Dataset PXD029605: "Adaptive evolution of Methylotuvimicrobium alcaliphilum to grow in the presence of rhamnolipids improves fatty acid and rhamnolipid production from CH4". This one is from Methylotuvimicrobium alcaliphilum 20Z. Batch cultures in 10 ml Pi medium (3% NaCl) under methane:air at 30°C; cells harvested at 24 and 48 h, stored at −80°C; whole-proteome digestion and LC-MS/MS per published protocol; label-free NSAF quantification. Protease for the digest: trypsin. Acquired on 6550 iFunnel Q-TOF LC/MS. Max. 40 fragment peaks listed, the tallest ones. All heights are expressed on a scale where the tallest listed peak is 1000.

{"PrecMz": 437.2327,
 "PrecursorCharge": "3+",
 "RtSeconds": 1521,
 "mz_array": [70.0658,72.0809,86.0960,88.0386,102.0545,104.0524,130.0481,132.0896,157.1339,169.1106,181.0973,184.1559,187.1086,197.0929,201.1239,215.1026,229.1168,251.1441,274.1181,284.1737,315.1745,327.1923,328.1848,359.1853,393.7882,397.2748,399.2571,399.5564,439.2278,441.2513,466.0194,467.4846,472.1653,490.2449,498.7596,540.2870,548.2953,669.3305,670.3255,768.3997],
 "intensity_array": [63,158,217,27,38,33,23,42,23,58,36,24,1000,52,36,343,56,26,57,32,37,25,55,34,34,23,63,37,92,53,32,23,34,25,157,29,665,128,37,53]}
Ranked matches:
  DVVDLVEQAGHK (high)
Calculated monoisotopic mass: 1308.6674 Da
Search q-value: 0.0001
Protein: Malyl-CoA lyase (mclA1, G4T3S6)
Protein positions: 90-101
Organism: Methylotuvimicrobium alcaliphilum
Measured neutral mass: 1308.676 Da
Order not shown by the fragments: D1-V2, Q8-G10, H11-K12
Fragment assignments: imm V (72.0809), imm L/I (86.0960), a1 (88.0386), imm E (102.0545), a2 (187.1086), b2-H2O (197.0929), DL-CO internal (201.1239), b2 (215.1026), DL internal (229.1168), y2 (284.1737), VDL internal (328.1848), y8 2+ (441.2513), y9-NH3 2+ (490.2449), y9 2+ (498.7596), y5 (540.2870), y10 2+ (548.2953), y6 (669.3305), y7 (768.3997)